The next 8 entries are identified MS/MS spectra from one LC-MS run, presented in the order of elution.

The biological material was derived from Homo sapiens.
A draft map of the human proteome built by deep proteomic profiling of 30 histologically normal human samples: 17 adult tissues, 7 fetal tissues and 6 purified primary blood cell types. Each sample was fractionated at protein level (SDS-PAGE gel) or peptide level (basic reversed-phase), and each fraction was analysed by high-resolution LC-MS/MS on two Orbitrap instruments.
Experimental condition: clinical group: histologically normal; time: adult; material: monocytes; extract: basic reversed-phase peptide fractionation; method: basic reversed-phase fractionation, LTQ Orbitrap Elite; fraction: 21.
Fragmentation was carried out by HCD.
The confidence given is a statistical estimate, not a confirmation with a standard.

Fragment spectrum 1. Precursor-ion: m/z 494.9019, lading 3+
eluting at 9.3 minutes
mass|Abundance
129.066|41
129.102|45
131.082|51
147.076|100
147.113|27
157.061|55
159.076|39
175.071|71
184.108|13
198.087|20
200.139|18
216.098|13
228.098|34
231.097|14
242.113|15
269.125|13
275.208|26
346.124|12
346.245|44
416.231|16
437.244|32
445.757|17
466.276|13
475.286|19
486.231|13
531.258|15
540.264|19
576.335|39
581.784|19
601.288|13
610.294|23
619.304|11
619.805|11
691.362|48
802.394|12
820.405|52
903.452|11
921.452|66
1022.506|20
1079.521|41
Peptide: SSAGTGTTEDTEAKK
Reliability: 0.99
Precursor mass error: -0.5 ppm
Explained intensity: 87%
Protein's organism: Homo sapiens
Stretches of unproven order: G4-T5
Assigned peaks: 129.066 (int. AG), 129.102 (y1-H2O), 131.082 (int. SA-CO), 147.076 (a2), 147.113 (y1), 157.061 (b2-H2O), 159.076 (int. SA), 175.071 (b2), 198.087 (int. SAG-H2O), 200.139 (int. AK), 216.098 (int. SAG), 228.098 (b3-H2O), 231.097 (int. TE), 275.208 (y2), 346.124 (int. TED), 346.245 (y3), 475.286 (y4), 531.258 (y10-H2O^2), 540.264 (y10^2), 576.335 (y5), 581.784 (y11-H2O^2), 610.294 (y12-H2O^2), 619.304 (y12^2), 619.805 (y12^2 M+1), 691.362 (y6), 802.394 (y7-H2O), 820.405 (y7), 921.452 (y8), 1022.506 (y9), 1079.521 (y10)

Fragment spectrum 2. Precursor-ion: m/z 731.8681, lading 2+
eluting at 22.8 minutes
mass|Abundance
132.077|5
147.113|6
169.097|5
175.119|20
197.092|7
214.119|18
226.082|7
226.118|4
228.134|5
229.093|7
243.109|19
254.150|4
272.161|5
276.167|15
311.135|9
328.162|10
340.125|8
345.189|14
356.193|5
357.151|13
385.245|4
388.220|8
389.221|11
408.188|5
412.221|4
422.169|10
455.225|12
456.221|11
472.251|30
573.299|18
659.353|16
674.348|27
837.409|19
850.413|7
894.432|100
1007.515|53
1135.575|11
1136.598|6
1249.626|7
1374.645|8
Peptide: VNNQLGYTTPAER
Reliability: 0.99
Precursor mass error: +0.3 ppm
Explained intensity: 73%
Protein's organism: Homo sapiens
Stretches of unproven order: V1-N2, P10-E12
Assigned peaks: 169.097 (int. PA), 175.119 (y1), 197.092 (b2-NH3), 214.119 (b2), 229.093 (int. NN), 243.109 (int. NQ), 311.135 (b3-NH3), 328.162 (b3), 356.193 (int. NQL), 357.151 (int. NNQ), 455.225 (y4-NH3), 456.221 (b4), 472.251 (y4), 573.299 (y5), 674.348 (y6), 837.409 (y7), 894.432 (y8), 1007.515 (y9), 1135.575 (y10), 1249.626 (y11)

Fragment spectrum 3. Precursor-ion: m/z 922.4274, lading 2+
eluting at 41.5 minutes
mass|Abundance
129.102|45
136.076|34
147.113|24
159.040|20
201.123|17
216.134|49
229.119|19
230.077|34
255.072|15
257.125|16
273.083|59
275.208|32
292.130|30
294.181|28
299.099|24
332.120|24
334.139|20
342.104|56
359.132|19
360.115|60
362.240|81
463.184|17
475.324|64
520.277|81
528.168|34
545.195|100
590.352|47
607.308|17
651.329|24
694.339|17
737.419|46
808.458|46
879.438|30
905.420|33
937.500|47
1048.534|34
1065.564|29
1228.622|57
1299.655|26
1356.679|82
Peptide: [Carbamyl]-DNSQGAYQEAFDISKK
Reliability: 0.99
Precursor mass error: +1.0 ppm
Explained intensity: 80%
Protein's organism: Homo sapiens
Stretches of unproven order: none
Assigned peaks: 129.102 (y1-H2O), 136.076 (imm Y), 147.113 (y1), 159.040 (b1), 201.123 (int. IS), 216.134 (int. SK), 229.119 (int. DI), 255.072 (b2-H2O), 257.125 (int. QGA), 273.083 (b2), 275.208 (y2), 292.130 (int. YQ), 332.120 (a3), 334.139 (int. AFD), 342.104 (b3-H2O), 360.115 (b3), 362.240 (y3), 463.184 (int. EAFD), 475.324 (y4), 528.168 (b5-NH3), 545.195 (b5), 590.352 (y5), 737.419 (y6), 808.458 (y7), 937.500 (y8), 1048.534 (y9-NH3), 1065.564 (y9), 1228.622 (y10), 1299.655 (y11), 1356.679 (y12)

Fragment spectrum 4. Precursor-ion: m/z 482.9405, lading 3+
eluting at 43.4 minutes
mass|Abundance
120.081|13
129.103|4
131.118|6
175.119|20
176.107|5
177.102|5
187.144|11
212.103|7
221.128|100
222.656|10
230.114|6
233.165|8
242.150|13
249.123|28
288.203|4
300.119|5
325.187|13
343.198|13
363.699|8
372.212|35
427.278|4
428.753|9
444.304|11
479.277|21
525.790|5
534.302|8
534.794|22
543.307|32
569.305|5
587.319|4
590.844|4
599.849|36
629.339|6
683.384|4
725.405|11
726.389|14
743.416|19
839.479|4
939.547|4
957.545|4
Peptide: TFIQTLPSDLRR
Reliability: 0.99
Precursor mass error: +0.4 ppm
Explained intensity: 89%
Protein's organism: Homo sapiens
Stretches of unproven order: T1-F2, P7-D9, L10-R11
Assigned peaks: 120.081 (imm F), 175.119 (y1), 212.103 (int. QT-H2O), 221.128 (a2), 222.656 (y3^2), 230.114 (int. QT), 242.150 (int. IQ), 249.123 (b2), 300.119 (int. PSD), 325.187 (int. IQT-H2O), 343.198 (int. IQT), 363.699 (y6-NH3^2), 372.212 (y6^2), 427.278 (y3-NH3), 428.753 (y7^2), 444.304 (y3), 479.277 (y8^2), 534.302 (y9-H2O^2), 534.794 (y9-NH3^2), 543.307 (y9^2), 569.305 (int. PSDLR), 590.844 (y10-H2O^2), 599.849 (y10^2), 629.339 (y5-NH3), 725.405 (y6-H2O), 726.389 (y6-NH3), 743.416 (y6), 839.479 (y7-NH3), 957.545 (y8)

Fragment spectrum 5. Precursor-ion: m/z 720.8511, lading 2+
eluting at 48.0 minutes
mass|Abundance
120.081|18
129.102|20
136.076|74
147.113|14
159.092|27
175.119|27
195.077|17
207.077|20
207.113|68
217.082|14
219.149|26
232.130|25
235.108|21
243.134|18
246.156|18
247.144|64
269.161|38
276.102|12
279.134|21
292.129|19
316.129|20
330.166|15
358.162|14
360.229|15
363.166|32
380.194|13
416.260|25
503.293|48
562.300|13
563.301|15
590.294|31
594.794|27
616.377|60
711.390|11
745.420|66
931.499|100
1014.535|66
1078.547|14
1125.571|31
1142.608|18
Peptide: AYQM[Oxidation]WELSAVAR
Reliability: 0.99
Precursor mass error: +0.6 ppm
Explained intensity: 62%
Protein's organism: Homo sapiens
Stretches of unproven order: A1-Y2, A9-V10
Assigned peaks: 136.076 (imm Y), 159.092 (imm W), 175.119 (y1), 207.113 (a2), 235.108 (b2), 243.134 (int. EL), 246.156 (y2), 276.102 (int. QM[Oxidation]), 292.129 (int. YQ), 316.129 (int. WE), 330.166 (int. ELS), 363.166 (b3), 416.260 (y4), 503.293 (y5), 594.794 (y10-H2O^2), 616.377 (y6), 745.420 (y7), 931.499 (y8), 1014.535 (y9-CH4SO)

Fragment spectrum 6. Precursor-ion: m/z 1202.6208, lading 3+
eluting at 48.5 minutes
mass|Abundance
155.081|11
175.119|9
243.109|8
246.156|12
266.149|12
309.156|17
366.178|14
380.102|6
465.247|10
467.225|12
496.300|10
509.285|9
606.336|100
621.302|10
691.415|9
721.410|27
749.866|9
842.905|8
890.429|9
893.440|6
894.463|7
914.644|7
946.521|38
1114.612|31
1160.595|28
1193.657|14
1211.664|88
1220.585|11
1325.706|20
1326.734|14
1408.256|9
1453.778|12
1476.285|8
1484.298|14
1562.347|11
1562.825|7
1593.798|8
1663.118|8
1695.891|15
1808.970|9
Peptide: SVSGPGPGPGPGLC[Carbamidomethyl]PGPNVLLNQQNPPAPQPQHLAR
Reliability: 0.90
Precursor mass error: +2.3 ppm
Explained intensity: 71%
Protein's organism: Homo sapiens
Stretches of unproven order: S1-P11, G12-C14, P15-L20, L21-Q23, P29-Q30, P31-Q32, H33-L34
Assigned peaks: 155.081 (int. GP), 175.119 (y1), 243.109 (int. NQ), 246.156 (y2), 266.149 (int. PPA), 309.156 (int. NPP), 366.178 (int. PGPN), 465.247 (y8-NH3^2), 467.225 (b6-H2O), 496.300 (y4), 509.285 (y9^2), 606.336 (y11^2), 621.302 (b8-H2O), 721.410 (y6), 890.429 (b11), 946.521 (y8), 1114.612 (y10), 1211.664 (y11), 1220.585 (b14), 1325.706 (y12), 1453.778 (y13), 1808.970 (y16)

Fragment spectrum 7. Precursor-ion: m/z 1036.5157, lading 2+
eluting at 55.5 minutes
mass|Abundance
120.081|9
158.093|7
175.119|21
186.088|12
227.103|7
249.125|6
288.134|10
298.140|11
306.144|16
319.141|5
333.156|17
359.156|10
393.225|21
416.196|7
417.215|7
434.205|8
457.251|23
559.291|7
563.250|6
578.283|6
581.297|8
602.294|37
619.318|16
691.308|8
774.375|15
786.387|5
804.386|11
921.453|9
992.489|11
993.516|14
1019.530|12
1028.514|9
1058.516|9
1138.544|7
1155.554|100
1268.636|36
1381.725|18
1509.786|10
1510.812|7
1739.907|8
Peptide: NAFTEQILPHFSTEGPQR
Reliability: 0.99
Precursor mass error: +2.2 ppm
Explained intensity: 64%
Protein's organism: Homo sapiens
Stretches of unproven order: N1-A2, S12-E14, G15-Q17
Assigned peaks: 120.081 (imm F), 158.093 (a2), 175.119 (y1), 186.088 (b2), 249.125 (int. FT), 333.156 (b3), 359.156 (int. TEQ), 416.196 (b4-H2O), 434.205 (b4), 457.251 (y4), 563.250 (b5), 578.283 (y10^2), 691.308 (b6), 774.375 (y7), 786.387 (b7-H2O), 804.386 (b7), 921.453 (y8), 1058.516 (y9), 1138.544 (y10-NH3), 1155.554 (y10), 1268.636 (y11), 1381.725 (y12), 1509.786 (y13)

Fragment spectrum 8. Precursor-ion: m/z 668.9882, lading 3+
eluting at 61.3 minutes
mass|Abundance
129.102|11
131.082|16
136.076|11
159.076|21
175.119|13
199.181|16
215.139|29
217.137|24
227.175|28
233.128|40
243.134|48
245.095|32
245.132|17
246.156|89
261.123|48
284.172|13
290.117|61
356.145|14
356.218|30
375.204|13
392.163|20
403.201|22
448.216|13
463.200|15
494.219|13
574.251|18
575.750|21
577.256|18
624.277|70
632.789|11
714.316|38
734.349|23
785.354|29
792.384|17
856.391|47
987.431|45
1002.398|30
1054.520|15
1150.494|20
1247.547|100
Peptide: SAMLLEIPYMAAHESDAR
Reliability: 0.99
Precursor mass error: -0.9 ppm
Explained intensity: 84%
Stretches of unproven order: S1-A2, L5-I7, S15-D16
Assigned peaks: 131.082 (a2), 136.076 (imm Y), 159.076 (b2), 175.119 (y1), 199.181 (int. LL-CO), 215.139 (int. LE-CO), 217.137 (int. ML-CO), 227.175 (int. LL), 233.128 (int. PY-CO), 243.134 (int. LE), 245.132 (int. ML), 246.156 (y2), 261.123 (int. PY), 290.117 (b3), 356.218 (int. LLE), 375.204 (a4), 392.163 (int. PYM), 403.201 (b4), 448.216 (y4), 463.200 (int. PYMA), 494.219 (y9^2), 575.750 (y10^2), 577.256 (y5), 624.277 (y11^2), 714.316 (y6), 785.354 (y7), 856.391 (y8), 987.431 (y9), 1150.494 (y10), 1247.547 (y11)